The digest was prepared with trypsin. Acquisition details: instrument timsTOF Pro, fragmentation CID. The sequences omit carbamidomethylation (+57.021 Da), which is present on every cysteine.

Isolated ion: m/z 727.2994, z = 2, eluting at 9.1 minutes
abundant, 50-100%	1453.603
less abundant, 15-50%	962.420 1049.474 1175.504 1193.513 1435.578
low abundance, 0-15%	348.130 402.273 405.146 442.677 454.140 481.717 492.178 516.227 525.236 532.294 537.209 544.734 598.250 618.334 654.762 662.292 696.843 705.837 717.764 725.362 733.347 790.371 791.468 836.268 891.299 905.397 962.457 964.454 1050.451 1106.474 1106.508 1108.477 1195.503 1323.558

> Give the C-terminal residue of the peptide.
Arginine (R).

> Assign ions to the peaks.
b4: 405.146
y9^2: 481.717
b5: 492.178
y10-H2O^2: 516.227
y10^2: 525.236
y11-H2O^2: 544.734
y6: 733.347
y7: 790.371
b9: 836.268
y8: 905.397
y9: 962.420
y11: 1106.474
y12-H2O: 1175.504
y12: 1193.513

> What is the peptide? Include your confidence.
MESGSGN(deam)GDSEVQR [99%]

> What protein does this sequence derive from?
26S proteasome regulatory subunit 8 homolog A (RPT6A, Q9C5U3), residues 271 to 284; number of other genes with the same peptide: 2.

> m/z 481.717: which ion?
You are looking at y9^2 at m/z 481.717, which corresponds to the last 9 residues (GNGDSEVQR), charge 2+.

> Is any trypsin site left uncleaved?
Zero.

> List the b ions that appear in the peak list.
b4, b5 and b9.